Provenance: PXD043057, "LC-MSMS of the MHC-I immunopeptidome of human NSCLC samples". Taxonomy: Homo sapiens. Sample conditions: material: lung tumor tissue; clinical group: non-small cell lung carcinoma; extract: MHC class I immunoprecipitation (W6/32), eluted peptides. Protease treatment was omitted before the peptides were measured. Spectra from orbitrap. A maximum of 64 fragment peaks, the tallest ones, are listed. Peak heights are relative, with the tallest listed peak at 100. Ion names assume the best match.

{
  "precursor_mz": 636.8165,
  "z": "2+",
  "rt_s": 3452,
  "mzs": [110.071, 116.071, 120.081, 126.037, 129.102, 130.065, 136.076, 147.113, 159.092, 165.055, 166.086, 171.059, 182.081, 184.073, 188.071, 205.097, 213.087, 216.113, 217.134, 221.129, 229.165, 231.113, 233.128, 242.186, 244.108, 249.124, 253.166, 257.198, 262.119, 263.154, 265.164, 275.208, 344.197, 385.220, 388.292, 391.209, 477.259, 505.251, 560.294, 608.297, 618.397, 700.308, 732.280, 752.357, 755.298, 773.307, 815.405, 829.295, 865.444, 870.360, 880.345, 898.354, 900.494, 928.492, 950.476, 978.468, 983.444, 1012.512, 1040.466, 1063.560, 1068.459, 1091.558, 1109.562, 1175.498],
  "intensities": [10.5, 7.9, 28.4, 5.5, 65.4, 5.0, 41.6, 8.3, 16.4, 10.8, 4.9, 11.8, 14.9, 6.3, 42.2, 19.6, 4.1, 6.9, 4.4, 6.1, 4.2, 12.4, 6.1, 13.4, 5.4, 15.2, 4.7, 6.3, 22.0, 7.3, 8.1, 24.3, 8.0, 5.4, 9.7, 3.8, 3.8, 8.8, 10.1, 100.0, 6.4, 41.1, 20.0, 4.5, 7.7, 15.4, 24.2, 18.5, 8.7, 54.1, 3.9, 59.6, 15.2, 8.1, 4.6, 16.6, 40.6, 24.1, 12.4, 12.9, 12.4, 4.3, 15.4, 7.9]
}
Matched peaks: 182.081 = y1; 752.357 = y6; 865.444 = y7; 1012.512 = y8; 1109.562 = y9; 978.468 = b8; 1091.558 = b9; 233.128 = a2; 950.476 = a8; 1063.560 = a9; 120.081 = Imm-F; 136.076 = Imm-Y
Candidate sequences:
1. YPFIRDEGIY (0.99)
Modified residues: none
Calculated mass: 1271.6186 Da
Mass error: -0.2 ppm
Cleavages seen: 6 of 9
Organism: Homo sapiens
Observed mass: 1271.618 Da